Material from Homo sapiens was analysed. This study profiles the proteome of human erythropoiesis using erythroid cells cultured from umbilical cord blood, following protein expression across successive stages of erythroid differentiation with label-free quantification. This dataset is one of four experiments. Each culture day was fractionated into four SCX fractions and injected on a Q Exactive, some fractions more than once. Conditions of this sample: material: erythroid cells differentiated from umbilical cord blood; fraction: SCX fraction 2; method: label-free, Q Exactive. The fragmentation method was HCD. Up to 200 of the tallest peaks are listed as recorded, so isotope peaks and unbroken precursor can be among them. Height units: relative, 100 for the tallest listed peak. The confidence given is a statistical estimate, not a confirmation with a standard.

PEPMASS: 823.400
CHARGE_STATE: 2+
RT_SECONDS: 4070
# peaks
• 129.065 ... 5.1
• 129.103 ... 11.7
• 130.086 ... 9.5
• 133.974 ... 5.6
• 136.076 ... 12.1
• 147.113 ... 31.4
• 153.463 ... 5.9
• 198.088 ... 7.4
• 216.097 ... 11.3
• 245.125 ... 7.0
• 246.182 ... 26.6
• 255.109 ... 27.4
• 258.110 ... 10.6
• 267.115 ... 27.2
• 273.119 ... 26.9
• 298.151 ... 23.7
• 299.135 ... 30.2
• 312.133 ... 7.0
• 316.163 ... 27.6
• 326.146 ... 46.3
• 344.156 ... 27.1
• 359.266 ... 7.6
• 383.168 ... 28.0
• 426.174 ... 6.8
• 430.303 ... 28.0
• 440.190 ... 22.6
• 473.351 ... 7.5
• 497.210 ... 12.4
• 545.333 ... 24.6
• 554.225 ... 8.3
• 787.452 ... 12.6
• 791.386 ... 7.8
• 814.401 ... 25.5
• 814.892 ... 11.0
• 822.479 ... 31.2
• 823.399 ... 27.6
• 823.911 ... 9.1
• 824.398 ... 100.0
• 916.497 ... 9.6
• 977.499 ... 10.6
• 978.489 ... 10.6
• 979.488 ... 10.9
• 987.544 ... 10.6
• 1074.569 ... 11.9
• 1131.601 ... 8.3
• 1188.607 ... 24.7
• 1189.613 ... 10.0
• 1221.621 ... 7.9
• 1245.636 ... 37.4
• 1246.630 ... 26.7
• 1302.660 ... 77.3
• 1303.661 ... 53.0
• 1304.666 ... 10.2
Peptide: AGSGAGGGGSAEQ(+0.98)LDALVK
Estimated confidence: very likely
Next best: none found
Modified residues: deamidation on Q13
Calculated monoisotopic mass: 1644.7955 Da
Matched intensity: 67%
Bonds covered: 16 of 18
From protein: Glutaredoxin-related protein 5, mitochondrial (GLRX5, Q86SX6)
Protein positions: 32-50
Organism: Homo sapiens
Peaks accounted for: 129.065 = b2+, 129.103 = y1-H2O+, 130.086 = y1-NH3+, 147.113 = y1+, 198.088 = b3-H2O+, 216.097 = b3+, 245.125 = a4+, 246.182 = y2+, 255.109 = b4-H2O+, 273.119 = b4+, 316.163 = a5+, 326.146 = b5-H2O+, 344.156 = b5+, 359.266 = y3+, 383.168 = b6-H2O+, 430.303 = y4+, 440.190 = b7-H2O+, 497.210 = b8-H2O+, 545.333 = y5+, 554.225 = b9-H2O+, 787.452 = y7+, 814.401 = p-H2O++, 814.892 = p-NH3++, 916.497 = y8+, 987.544 = y9+, 1074.569 = y10+, 1131.601 = y11+, 1188.607 = y12+, 1189.613 = y12+ isotope, 1245.636 = y13+, 1246.630 = y13+ isotope, 1302.660 = y14+, 1303.661 = y14+ isotope, 1304.666 = y14+ 2nd isotope